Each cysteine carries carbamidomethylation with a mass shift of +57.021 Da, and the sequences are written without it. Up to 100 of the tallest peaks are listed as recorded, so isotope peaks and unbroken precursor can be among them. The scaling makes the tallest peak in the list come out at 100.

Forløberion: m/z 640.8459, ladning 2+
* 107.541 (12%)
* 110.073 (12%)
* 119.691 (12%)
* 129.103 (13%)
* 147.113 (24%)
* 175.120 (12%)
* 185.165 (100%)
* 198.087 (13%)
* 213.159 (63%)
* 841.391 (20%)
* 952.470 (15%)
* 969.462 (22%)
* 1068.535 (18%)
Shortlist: {"IVSSAATASAFQK": "60%", "something unlisted": "40%"}
Identified fragments: [(147.113, "y(1)"), (1068.535, "y(11)"), (213.159, "b(2)"), (129.103, "y(1)-18"), (185.165, "a(2)")]

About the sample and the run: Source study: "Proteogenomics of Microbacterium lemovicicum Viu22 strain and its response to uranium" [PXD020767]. Material from Microbacterium sp. LEw-1055 was analysed. Sample conditions: strain: Viu22. Digestion was done with trypsin. The spectra were recorded on Q Exactive HF.